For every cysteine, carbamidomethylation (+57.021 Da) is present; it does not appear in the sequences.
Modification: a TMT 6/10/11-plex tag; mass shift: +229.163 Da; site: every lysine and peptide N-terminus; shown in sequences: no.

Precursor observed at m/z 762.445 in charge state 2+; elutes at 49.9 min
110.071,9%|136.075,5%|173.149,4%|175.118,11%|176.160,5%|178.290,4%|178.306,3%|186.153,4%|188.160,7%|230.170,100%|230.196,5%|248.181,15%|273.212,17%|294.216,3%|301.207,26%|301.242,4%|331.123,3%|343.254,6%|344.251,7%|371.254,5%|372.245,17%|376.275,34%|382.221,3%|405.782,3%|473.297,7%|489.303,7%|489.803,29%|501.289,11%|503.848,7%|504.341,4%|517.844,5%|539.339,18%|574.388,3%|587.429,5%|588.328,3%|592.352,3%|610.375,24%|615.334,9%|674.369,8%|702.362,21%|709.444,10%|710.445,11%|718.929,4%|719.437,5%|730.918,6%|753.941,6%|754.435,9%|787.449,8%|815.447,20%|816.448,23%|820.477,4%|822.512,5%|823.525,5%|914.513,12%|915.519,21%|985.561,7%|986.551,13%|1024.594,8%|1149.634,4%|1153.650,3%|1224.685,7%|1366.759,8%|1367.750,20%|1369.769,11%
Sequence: AAENSLVAYK
Posterior probability: 0.99
Alternative assignments: nothing close
Modifications: only the fixed ones | Formula: C63[13C]8H116N14[15N]2O20 | Matched intensity: 52% | Bonds covered: 9 of 9 | Neutral mass: 1522.875 Da | Termini: one end was not made by the enzyme | Residues whose order the peaks leave open: none
Annotated peaks:
110.071,9% <unknown>|136.075,5% <Imm-Y>|173.149,4% <unknown>|175.118,11% <unknown>|176.160,5% <unknown>|178.290,4% <unknown>|178.306,3% <unknown>|186.153,4% <unknown>|188.160,7% <unknown>|230.170,100% <cleaved tag>|230.196,5% <unknown>|248.181,15% <unknown>|273.212,17% <a1>|294.216,3% <unknown>|301.207,26% <b1>|301.242,4% <unknown>|331.123,3% <internal ENS>|343.254,6% <unknown>|344.251,7% <a2>|371.254,5% <unknown>|372.245,17% <b2>|376.275,34% <y1>|382.221,3% <unknown>|405.782,3% <unknown>|473.297,7% <a3>|489.303,7% <unknown>|489.803,29% <unknown>|501.289,11% <b3>|503.848,7% <unknown>|504.341,4% <unknown>|517.844,5% <unknown>|539.339,18% <y2>|574.388,3% <unknown>|587.429,5% <unknown>|588.328,3% <unknown>|592.352,3% <unknown>|610.375,24% <y3>|615.334,9% <b4>|674.369,8% <a5>|702.362,21% <b5>|709.444,10% <y4>|710.445,11% <unknown>|718.929,4% <unknown>|719.437,5% <unknown>|730.918,6% <unknown>|753.941,6% <unknown>|754.435,9% <unknown>|787.449,8% <a6>|815.447,20% <b6>|816.448,23% <unknown>|820.477,4% <unknown>|822.512,5% <unknown>|823.525,5% <unknown>|914.513,12% <b7>|915.519,21% <unknown>|985.561,7% <unknown>|986.551,13% <unknown>|1024.594,8% <unknown>|1149.634,4% <unknown>|1153.650,3% <unknown>|1224.685,7% <unknown>|1366.759,8% <unknown>|1367.750,20% <unknown>|1369.769,11% <unknown>

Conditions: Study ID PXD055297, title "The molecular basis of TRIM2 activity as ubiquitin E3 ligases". Organisms in this study: Homo sapiens and Mus musculus. Lysis, reduction/alkylation, SP3 trypsin digestion, TMT isobaric labelling, pooling, offline high pH reversed-phase fractionation; nanoLC C18 with DDA on Orbitrap Fusion Lumos, positive mode. Peptides were produced with trypsin as the protease. Fragmented using HCD.